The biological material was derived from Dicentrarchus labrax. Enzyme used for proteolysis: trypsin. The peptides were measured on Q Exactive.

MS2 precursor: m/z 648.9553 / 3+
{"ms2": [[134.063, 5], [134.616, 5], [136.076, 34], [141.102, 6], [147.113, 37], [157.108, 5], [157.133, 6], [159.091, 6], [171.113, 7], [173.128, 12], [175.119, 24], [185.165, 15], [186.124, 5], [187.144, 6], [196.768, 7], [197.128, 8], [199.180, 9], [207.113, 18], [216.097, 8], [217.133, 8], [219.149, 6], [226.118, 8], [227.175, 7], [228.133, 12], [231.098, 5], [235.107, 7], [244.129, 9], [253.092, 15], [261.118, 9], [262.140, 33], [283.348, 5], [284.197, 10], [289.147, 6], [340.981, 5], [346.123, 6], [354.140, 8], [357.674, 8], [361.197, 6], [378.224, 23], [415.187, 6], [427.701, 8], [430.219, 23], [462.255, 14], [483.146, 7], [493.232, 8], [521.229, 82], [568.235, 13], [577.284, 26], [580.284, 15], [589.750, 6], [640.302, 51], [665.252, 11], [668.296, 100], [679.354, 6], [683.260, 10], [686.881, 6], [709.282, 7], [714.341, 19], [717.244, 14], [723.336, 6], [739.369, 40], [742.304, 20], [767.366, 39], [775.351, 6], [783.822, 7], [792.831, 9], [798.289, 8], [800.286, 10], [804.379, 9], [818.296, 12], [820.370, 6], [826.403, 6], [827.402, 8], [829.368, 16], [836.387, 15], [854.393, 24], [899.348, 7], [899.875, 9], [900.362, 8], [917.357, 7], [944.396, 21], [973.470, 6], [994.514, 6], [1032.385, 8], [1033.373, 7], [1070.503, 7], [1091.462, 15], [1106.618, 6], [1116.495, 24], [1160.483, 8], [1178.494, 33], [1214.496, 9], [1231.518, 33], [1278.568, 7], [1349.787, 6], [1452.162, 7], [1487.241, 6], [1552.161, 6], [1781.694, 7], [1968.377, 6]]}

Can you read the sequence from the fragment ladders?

The 3+ precursor at m/z 648.9553 corresponds to a neutral mass of 1943.844 Da.

y ladder (C-terminus first), start = water + proton (19.018):
y1 147.113: +128.095 = K
y2 262.140: +115.027 = D
y4 462.255: +200.115 = a gap that could be L/I + S, or T + V
y5 577.284: +115.029 = D
y6 714.341: +137.057 = H
y7 829.368: +115.027 = D
y8 944.396: +115.028 = D
y9 1091.462: +147.066 = F
y10 1178.494: +87.032 = S
Last y ion to MH+: 766.36 = an open gap

We read the b series from the N-terminus, starting from a proton (1.007):
b 361.197: +360.190 = an open gap
b 521.229: +160.032 = C(+57.02)
b 668.296: +147.067 = F
b 767.366: +99.070 = V
b 854.393: +87.027 = S
b 1116.495: +262.102 = a gap that could be D + F
b 1231.518: +115.023 = D

Sequence with mass gaps: [360.190 Da]C[Carbamidomethyl]FVSFDDHD[200.115 Da]DK.

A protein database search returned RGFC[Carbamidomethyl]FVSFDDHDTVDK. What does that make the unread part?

Gap 360.190 -> RGF (360.191)
Gap 200.115 -> TV (200.116)
The peptide's calculated mass is 1943.847 Da.

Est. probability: 99%
Labelled peaks: y1 147.113, int SF-CO 207.113, int SF 235.107, y2-H2O 244.129, int DH 253.092, b4^2 261.118, y2 262.140, y5^2 289.147, int HDT 354.140, y6^2 357.674, b3 361.197, y7^2 415.187, b7^2 427.701, y4 462.255, int DDHD 483.146, a4 493.232, b4 521.229, y5 577.284, y10^2 589.750, a5 640.302, b5 668.296, y6 714.341, a6 739.369, b12^2 742.304, b6 767.366, b13-H2O^2 783.822, b13^2 792.831, a7 826.403, y7 829.368, b7-H2O 836.387, b7 854.393, b15^2 899.875, y8 944.396, y9 1091.462, b9 1116.495, y10-H2O 1160.483, y10 1178.494, b10-NH3 1214.496, b10 1231.518